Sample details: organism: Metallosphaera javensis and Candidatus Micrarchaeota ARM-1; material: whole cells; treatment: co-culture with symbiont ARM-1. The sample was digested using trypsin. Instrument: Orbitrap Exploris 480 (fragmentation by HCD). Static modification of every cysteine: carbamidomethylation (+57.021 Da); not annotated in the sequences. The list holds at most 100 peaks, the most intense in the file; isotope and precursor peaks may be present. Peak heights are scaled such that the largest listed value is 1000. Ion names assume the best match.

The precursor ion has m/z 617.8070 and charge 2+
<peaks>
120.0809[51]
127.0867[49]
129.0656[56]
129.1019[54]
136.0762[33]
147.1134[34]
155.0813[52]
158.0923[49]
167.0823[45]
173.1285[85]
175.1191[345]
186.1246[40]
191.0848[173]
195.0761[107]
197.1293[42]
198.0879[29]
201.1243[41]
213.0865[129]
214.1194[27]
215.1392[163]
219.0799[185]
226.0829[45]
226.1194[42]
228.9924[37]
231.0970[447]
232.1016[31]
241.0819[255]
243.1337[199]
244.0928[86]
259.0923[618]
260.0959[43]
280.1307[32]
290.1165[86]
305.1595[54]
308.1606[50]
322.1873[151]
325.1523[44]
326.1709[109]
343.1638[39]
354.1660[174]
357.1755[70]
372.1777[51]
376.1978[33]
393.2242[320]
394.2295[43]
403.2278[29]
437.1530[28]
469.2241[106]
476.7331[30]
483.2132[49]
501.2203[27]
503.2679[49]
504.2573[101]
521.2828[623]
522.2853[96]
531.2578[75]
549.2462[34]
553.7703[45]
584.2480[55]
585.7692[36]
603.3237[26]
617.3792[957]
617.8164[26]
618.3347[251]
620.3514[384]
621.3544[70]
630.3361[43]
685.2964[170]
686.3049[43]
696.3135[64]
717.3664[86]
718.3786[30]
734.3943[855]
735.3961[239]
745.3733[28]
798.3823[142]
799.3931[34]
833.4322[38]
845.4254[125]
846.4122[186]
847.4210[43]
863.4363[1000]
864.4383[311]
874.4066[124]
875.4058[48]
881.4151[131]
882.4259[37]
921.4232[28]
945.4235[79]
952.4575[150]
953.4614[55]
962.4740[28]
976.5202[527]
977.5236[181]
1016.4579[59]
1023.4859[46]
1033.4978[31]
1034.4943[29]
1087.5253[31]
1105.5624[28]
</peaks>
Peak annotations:
175.1191,y(1) +R
322.1873,y(2) +F
393.2242,y(3) +A
521.2828,y(4) +Q
620.3514,y(5) +V
734.3943,y(6) +N
863.4363,y(7) +E
976.5202,y(8) +I
1105.5624,y(9) +E
259.0923,b(2) +EE
372.1777,b(3) +I
501.2203,b(4) +E
158.0923,y(1)-NH3
305.1595,y(2)-NH3
376.1978,y(3)-NH3
504.2573,y(4)-NH3
603.3237,y(5)-NH3
717.3664,y(6)-NH3
845.4254,y(7)-H2O
846.4122,y(7)-NH3
241.0819,b(2)-H2O
354.1660,b(3)-H2O
483.2132,b(4)-H2O
696.3135,b(6)-H2O
231.0970,a(2)
186.1246,internal NV-CO
214.1194,internal NV
215.1392,internal EI-CO
226.0829,internal EN-H2O
243.1337,internal EI
244.0928,internal EN
325.1523,internal ENV-H2O
343.1638,internal ENV
357.1755,internal IEN
120.0809,imm. F
232.1016,a(2) M+1
260.0959,b(2) M+1
394.2295,y(3) M+1
522.2853,y(4) M+1
621.3544,y(5) M+1
735.3961,y(6) M+1
847.4210,y(7)-NH3 M+1
864.4383,y(7) M+1
977.5236,y(8) M+1
Peptide: EEIENVQAFR
P(correct): 99%
Lower-ranked matches: none
Mods: none
Molecular formula: C53H83N15O19
Explained intensity: 65%
Bonds covered: 9 of 9